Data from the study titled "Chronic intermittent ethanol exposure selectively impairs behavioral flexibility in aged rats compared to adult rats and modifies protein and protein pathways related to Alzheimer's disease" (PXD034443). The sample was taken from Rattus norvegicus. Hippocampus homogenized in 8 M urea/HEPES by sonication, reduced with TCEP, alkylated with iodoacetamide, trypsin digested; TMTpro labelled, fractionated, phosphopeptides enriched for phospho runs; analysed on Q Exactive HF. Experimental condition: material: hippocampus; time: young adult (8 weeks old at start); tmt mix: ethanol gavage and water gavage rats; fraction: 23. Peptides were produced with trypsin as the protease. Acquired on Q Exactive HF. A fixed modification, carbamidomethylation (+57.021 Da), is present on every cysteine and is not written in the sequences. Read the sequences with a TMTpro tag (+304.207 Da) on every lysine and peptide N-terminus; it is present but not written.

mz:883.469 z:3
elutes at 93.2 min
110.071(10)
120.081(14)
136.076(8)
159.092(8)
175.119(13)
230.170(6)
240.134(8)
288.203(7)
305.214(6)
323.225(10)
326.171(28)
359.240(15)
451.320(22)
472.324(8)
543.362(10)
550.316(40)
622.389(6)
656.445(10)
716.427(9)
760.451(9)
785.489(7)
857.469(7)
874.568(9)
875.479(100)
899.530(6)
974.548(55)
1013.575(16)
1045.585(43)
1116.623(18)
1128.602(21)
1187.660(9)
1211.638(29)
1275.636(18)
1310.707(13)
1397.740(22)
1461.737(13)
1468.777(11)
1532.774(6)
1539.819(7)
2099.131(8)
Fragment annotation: 175.119 is y1, 288.203 is y2, 359.240 is y3, 472.324 is y4, 543.362 is y5, 656.445 is y6, 785.489 is y7, 899.530 is y8, 1013.575 is y9, 1128.602 is y10, 1275.636 is y11, 1461.737 is y13, 1532.774 is y14, 550.316 is b3, 760.451 is b5, 875.479 is b6, 974.548 is b7, 1045.585 is b8, 1116.623 is b9, 1187.660 is b10, 1211.638 is y11-CH4SO, 1310.707 is y12-CH4SO, 1397.740 is y13-CH4SO, 1468.777 is y14-CH4SO, 1539.819 is y15-CH4SO, 857.469 is b6-H2O, 326.171 is internal PLD, 305.214 is intact tag
Likeliest peptide: GSTPLDVAAASVM[+15.9949]DNNELALALR [0.99]
Chemical formula: C106[13C]7H191N29[15N]2O39S
Theoretical neutral mass: 2647.3812 Da
Intensity explained: 82%
Backbone bonds with an ion: 18 of 22
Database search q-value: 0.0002
Protein match: Ryanodine receptor 2 (Ryr2, B0LPN4)
Position in protein: 2228-2250
Measured neutral mass: 2647.385 Da
Residues whose order the peaks leave open: G1-T3, P4-L5, S11-V12